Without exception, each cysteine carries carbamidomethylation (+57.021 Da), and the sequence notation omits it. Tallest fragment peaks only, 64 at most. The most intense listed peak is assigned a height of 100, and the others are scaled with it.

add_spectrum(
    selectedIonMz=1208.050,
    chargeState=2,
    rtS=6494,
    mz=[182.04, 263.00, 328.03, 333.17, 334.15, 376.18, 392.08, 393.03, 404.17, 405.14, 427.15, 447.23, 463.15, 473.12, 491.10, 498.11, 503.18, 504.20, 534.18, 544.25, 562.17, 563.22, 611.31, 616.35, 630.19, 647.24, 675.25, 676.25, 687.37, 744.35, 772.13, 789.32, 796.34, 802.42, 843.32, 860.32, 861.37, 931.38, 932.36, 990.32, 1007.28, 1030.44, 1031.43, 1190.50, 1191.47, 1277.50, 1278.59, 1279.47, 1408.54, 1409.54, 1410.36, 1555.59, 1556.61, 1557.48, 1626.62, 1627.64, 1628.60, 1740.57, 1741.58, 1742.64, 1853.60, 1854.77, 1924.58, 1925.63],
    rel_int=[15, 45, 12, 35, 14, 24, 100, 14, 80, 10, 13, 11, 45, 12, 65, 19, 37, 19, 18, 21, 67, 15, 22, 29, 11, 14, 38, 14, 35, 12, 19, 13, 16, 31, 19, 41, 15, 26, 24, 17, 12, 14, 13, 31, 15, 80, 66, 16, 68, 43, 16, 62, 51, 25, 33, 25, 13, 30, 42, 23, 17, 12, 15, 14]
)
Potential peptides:
  DM[Oxidation]EVALNAFMSCVEDALVAGEK [near certain, 99%]
Elemental formula: C101H163N25O37S3
Calculated mass: 2414.0804 Da
Matched intensity: 76%
Protein match: DNA-binding protein HU (hup, D6GS02)
Observed mass: 2414.085 Da
Order not fixed by the main ion series: D1-M2, G20-K22
Peak assignments: 263.00 b2 | 333.17 y3 | 392.08 b3 | 393.03 b3 13C | 404.17 y4 | 405.14 y4 13C | 463.15 a4 | 473.12 b4-18 | 491.10 b4 | 503.18 y5 | 534.18 a5 | 544.25 b5-18 | 562.17 b5 | 563.22 b5 13C | 616.35 y6 | 630.19 y12-18^2 | 647.24 a6 | 675.25 b6 | 676.25 b6 13C | 687.37 y7 | 772.13 b7-17 | 789.32 b7 | 802.42 y8 | 843.32 b8-17 | 860.32 b8 | 861.37 b8 13C | 931.38 y9 | 990.32 b9-17 | 1007.28 b9 | 1030.44 y10 | 1190.50 y11 | 1191.47 y11 13C | 1277.50 y12 | 1278.59 y12 13C | 1408.54 y13 | 1409.54 y13 13C | 1555.59 y14 | 1556.61 y14 13C | 1626.62 y15 | 1627.64 y15 13C

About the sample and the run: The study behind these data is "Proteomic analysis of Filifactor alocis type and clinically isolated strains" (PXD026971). The sample material stems from Filifactor alocis. Conditions of this sample: material: cells; medium: fastidious anaerobe agar; time: 3 days; extract: tryptic digest (PreOmics iST). Protein digestion was performed with trypsin. The fragmentation method was HCD, and the measurements were made on Orbitrap Fusion. Fragment m/z values are accurate only to about 0.5.